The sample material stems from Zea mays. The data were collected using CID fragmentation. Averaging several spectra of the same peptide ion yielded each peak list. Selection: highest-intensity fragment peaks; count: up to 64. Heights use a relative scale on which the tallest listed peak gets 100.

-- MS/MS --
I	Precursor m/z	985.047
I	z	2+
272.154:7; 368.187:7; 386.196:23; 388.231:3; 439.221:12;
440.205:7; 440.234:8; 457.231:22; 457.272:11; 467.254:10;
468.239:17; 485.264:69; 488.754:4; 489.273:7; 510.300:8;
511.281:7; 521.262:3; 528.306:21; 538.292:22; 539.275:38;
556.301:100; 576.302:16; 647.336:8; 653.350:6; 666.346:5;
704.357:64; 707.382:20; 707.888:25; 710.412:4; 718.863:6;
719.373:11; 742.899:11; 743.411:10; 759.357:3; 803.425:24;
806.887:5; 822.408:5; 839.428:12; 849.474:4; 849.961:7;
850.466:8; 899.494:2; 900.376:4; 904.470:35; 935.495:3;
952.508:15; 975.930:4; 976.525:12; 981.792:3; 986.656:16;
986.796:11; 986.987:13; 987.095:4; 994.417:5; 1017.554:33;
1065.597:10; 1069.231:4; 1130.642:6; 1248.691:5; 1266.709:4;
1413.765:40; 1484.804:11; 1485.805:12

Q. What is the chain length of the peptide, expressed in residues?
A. It has 19 residues.

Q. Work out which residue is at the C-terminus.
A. Arginine, symbol R.

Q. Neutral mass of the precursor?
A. That works out to 1968.079 Da: (m/z − 1.00728) × 2.

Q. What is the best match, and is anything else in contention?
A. TAVNVAPWILTVGASTVNR (0.99)

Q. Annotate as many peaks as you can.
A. y3+ 388.231, y4+ 489.273, y5+ 576.302, y6+ 647.336, y7+ 704.357, y8+ 803.425, y9+ 904.470, y10+ 1017.554, y11+ 1130.642, y13+ 1413.765, y13++ 707.382, y14+ 1484.804, y14++ 742.899, b3+ 272.154, b4+ 386.196, b5+ 485.264, b6+ 556.301, b7+ 653.350, b8+ 839.428, b9+ 952.508, b10+ 1065.597, b4-H2O+ 368.187, b5-H2O+ 467.254, b5-NH3+ 468.239, b6-H2O+ 538.292, b6-NH3+ 539.275, b8-NH3+ 822.408, b9-NH3+ 935.495, b12-NH3+ 1248.691, a5+ 457.272, a6+ 528.306, parent-NH3++ 976.525, internal PWIL 510.300, internal PWILTV 710.412, y13++ iso1 707.888, y14++ iso1 743.411, y14+ iso1 1485.805

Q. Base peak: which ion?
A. The annotation at m/z 556.301 is b6+, which stands for the first 6 residues (TAVNVA), charge 1+.

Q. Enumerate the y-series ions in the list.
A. y3, y4, y5, y6, y7, y8, y9, y10, y11, y13 and y14.

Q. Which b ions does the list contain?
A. b3, b4, b5, b6, b7, b8, b9 and b10.